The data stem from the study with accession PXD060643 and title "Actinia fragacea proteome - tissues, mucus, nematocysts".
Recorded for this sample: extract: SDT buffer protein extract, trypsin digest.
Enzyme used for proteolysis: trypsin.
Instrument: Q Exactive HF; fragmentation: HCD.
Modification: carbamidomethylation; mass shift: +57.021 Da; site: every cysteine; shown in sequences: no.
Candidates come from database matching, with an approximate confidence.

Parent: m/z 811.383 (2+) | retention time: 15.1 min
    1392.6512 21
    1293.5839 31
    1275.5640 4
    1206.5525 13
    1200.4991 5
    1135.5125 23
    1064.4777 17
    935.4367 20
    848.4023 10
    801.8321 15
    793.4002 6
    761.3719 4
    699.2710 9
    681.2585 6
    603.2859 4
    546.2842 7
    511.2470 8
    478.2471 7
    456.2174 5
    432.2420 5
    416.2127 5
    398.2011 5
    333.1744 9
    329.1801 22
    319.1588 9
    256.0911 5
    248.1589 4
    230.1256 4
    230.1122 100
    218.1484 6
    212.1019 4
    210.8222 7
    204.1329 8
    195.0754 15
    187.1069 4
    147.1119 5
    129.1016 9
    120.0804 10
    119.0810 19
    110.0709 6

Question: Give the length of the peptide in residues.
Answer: Number of residues: 16.

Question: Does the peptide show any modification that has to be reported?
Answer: No modifications to list.

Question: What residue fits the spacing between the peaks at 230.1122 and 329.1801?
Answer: The interval measures 99.0679 and matches valine (V), residue mass 99.0684.

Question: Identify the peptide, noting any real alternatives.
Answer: TQVSAAESSNTNVDAK
ID confidence: 0.99

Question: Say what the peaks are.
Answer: 230.1122 b2+, 1293.5839 y13+, 1135.5125 y11+, 329.1801 b3+, 1392.6512 y14+, 935.4367 y9+, 1064.4777 y10+, 1206.5525 y12+, 848.4023 y8+, 333.1744 y3+, 129.1016 y1-H2O+, 546.2842 y5+, 218.1484 y2+, 398.2011 b4-H2O+, 147.1119 y1+, 416.2127 b4+, 432.2420 y4+, 761.3719 y7+, 1275.5640 y13-H2O+, 187.1069 internal VS, 212.1019 b2-H2O+

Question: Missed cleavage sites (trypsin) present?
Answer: No, none.

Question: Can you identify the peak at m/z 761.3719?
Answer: Assignment for m/z 761.3719: y7+, i.e. the last 7 residues (NTNVDAK), charge 1+.